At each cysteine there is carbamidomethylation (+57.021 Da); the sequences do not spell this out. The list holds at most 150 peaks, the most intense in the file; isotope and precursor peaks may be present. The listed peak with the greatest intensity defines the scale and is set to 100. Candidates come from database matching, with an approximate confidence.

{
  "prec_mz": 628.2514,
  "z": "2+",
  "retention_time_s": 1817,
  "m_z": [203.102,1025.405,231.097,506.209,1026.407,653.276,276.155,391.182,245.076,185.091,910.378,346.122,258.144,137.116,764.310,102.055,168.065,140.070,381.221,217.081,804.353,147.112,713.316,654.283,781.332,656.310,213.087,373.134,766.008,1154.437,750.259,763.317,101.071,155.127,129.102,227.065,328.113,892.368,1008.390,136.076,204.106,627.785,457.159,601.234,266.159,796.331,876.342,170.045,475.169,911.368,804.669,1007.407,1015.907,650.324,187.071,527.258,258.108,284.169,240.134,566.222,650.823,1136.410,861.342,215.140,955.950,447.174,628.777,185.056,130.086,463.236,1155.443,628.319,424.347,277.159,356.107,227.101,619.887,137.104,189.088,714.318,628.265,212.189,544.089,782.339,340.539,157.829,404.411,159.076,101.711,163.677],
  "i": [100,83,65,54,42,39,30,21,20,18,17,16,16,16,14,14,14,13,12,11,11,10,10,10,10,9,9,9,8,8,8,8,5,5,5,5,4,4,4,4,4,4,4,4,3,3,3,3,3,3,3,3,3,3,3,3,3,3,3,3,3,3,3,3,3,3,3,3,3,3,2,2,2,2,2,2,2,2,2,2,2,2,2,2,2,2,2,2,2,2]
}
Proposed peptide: TEDEQFN(deam)DEK, probability 99%
Intensity explained: 73%
Bonds covered: 9 of 9
Protein match: Calcium-binding protein 39 (CAB39, Q9Y376)
Residues: 314-323
Protein's organism: Homo sapiens
Precursor neutral mass: 1254.488 Da
Order not fixed by the main ion series: none
Matched peaks: 203.10 is a2, 1025.41 is y8, 231.10 is b2, 506.21 is y4, 1026.41 is y8 iso1, 653.28 is y5, 276.16 is y2, 391.18 is y3, 245.08 is int. ED, 910.38 is y7, 346.12 is b3, 258.14 is y2-18, 764.31 is y6-17, 102.06 is imm E, 217.08 is int. ED-28, 147.11 is y1, 654.28 is y5 iso1, 781.33 is y6, 213.09 is b2-18, 373.13 is int. DEQ, 1154.44 is y9, 763.32 is y6-18, 101.07 is imm Q, 129.10 is y1-18, 227.07 is int. ED-18, 328.11 is b3-18, 892.37 is y7-18, 204.11 is a2 iso1, 457.16 is b4-18, 475.17 is b4, 258.11 is int. EQ, 447.17 is a4, 130.09 is y1-17, 1155.44 is y9 iso1, 277.16 is y2 iso1, 782.34 is y6 iso1

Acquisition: Derived from Homo sapiens. For digestion, trypsin was used. MS2 fragmentation method: HCD.